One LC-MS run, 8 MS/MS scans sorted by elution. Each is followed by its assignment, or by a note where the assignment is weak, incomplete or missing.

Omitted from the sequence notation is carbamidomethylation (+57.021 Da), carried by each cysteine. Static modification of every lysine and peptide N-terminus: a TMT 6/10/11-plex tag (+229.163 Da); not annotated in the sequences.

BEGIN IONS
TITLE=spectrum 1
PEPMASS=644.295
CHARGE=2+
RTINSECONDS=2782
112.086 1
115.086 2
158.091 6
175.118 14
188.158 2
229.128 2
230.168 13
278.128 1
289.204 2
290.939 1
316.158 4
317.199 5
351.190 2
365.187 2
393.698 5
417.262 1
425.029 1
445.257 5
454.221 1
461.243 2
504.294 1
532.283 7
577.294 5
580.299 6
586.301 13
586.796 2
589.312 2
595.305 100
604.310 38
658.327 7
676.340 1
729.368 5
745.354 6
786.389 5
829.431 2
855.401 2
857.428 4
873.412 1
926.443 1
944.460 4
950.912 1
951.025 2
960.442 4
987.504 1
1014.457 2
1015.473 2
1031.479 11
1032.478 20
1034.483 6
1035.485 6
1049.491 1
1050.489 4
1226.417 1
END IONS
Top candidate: SQSGS[Phospho]AGASAR 65% or SQS[Phospho]GSAGASAR 20%
Taxon: Chlamydomonas reinhardtii
Ions assigned for the first candidate:
ion	m/z
precursor-H3PO4^2	595.305
y1	175.118
intact tag	230.168
b3	532.283
b5-H3PO4	658.327
y1-NH3	158.091
y9-H3PO4	745.354
b6-H3PO4	729.368
b7-H3PO4	786.389
b1	317.199
b2	445.257
b9-H3PO4	944.460
b8-H3PO4	857.428
y3-NH3	316.158
b4	589.312
y2-NH3	229.128
a1	289.204
y5	461.243
y10-H3PO4	873.412
Imm-R-NH3	112.086
a3	504.294
a2	417.262

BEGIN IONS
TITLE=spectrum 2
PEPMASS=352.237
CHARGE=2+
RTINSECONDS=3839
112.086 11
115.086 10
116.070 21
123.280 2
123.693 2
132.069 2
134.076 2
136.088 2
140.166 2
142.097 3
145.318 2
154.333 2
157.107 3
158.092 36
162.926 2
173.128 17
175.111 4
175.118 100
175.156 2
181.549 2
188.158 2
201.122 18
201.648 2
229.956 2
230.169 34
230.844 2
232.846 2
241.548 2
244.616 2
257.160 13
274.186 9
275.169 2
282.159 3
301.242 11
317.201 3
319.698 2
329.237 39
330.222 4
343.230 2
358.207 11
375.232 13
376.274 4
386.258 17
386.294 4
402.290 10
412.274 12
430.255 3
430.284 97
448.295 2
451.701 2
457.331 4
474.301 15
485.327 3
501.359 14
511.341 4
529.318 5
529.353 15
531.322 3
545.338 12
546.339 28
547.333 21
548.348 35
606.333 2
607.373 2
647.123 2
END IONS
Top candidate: not identified

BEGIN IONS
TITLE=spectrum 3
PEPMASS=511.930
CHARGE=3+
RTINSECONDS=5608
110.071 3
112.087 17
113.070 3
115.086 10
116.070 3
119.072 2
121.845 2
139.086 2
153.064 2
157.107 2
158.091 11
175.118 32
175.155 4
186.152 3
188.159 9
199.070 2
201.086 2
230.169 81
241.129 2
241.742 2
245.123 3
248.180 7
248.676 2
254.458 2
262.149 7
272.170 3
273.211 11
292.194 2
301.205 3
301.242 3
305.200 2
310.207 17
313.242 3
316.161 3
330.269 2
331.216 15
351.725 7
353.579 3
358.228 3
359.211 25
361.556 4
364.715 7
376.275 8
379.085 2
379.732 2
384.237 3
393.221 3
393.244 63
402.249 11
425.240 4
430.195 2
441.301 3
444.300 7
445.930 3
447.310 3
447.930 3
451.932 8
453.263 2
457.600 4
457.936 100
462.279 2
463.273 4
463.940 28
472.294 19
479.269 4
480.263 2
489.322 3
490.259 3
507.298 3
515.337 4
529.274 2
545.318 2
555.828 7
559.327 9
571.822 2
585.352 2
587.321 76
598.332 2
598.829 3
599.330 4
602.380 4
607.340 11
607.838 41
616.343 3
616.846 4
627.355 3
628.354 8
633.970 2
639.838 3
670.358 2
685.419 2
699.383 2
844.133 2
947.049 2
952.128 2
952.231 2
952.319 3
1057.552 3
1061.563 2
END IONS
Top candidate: ELDM[Oxidation]T[Phospho]KSR 90%
Taxon: Chlamydomonas reinhardtii
Residues the ladder does not order: M4-T5
Ions assigned:
ion	m/z
intact tag	230.169
b3	587.321
y1	175.118
b1	359.211
b2	472.294
Imm-R-NH3	112.087
y3^2	310.207
a1	331.216
y1-NH3	158.091
a3	559.327
a2	444.300
y4-H3PO4^2	351.725
y2	262.149
y5-H3PO4^2	425.240
y3-NH3	602.380
precursor-H3PO4^3	479.269
y2-NH3	245.123
y3-H2O^2	301.205
b4-CH4SO	670.358
y1-H2O	157.107

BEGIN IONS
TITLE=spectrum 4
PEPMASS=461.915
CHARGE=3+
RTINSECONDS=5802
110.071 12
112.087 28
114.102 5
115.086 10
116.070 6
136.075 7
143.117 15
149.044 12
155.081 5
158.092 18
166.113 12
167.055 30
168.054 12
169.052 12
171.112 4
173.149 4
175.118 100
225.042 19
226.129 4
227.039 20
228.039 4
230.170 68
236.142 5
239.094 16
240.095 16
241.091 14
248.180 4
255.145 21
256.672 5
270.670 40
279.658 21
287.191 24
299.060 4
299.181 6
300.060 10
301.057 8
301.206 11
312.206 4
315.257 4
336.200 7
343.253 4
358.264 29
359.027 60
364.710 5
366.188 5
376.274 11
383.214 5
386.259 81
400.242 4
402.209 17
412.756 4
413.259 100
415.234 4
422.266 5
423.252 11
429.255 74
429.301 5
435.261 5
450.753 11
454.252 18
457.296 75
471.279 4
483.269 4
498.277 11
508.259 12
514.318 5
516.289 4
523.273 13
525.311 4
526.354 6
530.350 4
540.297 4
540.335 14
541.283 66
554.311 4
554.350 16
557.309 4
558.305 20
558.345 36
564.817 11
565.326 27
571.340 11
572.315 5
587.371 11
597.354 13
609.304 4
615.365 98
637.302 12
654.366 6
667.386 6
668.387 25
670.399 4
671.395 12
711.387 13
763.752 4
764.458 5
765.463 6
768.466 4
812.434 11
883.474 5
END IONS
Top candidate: GVATGLSAS[Phospho]RR 90%
Taxon: Chlamydomonas reinhardtii
Residues the ladder does not order: L6-S9
Ions assigned:
ion	m/z
y1	175.118
b5	615.365
b2	386.259
b3	457.296
precursor-H3PO4^3	429.255
intact tag	230.170
b4	558.345
a2	358.264
Imm-R-NH3	112.087
b1	287.191
y5-H3PO4^2	279.658
y5-H3PO4	558.305
y1-NH3	158.092
b4-H2O	540.335
b5-H2O	597.354
y6-H3PO4	671.395
y2^2	166.113
a5	587.371
y9-H3PO4^2	450.753
y6-H3PO4^2	336.200
a3	429.301
y4-H3PO4^2	236.142
y7-H3PO4^2	364.710
y3-H3PO4	400.242
y8-H3PO4^2	415.234
y4-H3PO4	471.279
a4	530.350

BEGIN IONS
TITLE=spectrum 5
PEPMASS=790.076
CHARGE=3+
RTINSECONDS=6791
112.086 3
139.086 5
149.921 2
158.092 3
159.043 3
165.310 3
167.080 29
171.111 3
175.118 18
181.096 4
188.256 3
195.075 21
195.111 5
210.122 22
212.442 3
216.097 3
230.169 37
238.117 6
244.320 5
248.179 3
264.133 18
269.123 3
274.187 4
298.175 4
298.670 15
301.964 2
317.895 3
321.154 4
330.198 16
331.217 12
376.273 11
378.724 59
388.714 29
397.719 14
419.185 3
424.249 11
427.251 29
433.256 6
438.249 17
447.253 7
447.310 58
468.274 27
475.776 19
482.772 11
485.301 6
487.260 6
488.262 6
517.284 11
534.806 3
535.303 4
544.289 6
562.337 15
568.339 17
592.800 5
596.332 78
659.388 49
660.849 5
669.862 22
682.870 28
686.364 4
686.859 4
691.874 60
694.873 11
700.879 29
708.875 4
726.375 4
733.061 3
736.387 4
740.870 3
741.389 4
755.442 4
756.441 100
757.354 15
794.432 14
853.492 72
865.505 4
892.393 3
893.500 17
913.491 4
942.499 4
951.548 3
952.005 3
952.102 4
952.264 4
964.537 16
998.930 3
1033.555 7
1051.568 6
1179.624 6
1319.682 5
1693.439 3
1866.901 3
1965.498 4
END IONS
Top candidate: no confident match

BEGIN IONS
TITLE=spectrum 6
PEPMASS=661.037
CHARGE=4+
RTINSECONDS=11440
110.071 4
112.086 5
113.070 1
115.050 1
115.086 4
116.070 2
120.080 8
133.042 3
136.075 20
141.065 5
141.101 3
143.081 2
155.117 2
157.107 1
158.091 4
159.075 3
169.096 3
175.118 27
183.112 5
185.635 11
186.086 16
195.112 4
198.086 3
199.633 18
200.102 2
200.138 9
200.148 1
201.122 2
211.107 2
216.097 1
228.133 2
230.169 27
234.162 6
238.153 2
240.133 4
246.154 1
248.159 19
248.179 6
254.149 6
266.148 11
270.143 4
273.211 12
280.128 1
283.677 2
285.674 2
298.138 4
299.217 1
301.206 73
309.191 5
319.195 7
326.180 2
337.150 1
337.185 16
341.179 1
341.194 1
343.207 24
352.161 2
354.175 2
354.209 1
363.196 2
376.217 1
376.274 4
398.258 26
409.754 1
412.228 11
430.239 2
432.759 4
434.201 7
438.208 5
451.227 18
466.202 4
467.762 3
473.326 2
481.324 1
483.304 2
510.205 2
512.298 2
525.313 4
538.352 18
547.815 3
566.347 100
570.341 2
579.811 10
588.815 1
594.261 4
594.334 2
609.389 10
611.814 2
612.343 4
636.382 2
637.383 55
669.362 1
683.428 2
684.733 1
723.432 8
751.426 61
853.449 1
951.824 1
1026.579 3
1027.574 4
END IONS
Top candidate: unknown

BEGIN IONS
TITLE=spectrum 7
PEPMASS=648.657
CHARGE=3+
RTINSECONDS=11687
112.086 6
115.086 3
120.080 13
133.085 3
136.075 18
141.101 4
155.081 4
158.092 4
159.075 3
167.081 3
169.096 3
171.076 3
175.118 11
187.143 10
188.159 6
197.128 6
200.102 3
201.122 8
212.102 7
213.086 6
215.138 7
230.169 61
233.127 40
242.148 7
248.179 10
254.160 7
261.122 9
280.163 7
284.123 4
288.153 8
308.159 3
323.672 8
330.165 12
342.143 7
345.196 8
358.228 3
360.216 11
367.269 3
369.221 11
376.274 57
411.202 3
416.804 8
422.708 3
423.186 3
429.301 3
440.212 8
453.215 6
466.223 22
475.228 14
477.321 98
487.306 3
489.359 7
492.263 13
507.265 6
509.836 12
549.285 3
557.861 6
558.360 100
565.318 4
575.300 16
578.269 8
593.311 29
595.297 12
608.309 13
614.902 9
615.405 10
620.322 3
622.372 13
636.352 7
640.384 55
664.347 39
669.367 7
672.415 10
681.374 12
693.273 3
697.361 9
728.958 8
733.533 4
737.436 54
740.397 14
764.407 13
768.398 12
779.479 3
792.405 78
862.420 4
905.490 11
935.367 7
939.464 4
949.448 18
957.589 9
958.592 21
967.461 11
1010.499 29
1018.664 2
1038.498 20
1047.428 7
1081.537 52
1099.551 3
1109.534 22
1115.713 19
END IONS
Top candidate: unassigned

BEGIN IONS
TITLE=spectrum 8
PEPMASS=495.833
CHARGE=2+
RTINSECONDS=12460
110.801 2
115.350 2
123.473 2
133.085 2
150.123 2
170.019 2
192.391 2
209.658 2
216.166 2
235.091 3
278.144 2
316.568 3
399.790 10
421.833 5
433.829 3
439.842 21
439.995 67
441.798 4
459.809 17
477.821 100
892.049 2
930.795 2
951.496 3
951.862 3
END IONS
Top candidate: no peptide assigned

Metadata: Sample species: Chlamydomonas reinhardtii. Experimental condition: method: TMT 6-plex, Q Exactive Plus. Digestion of the proteins employed trypsin. Precursors were fragmented using HCD.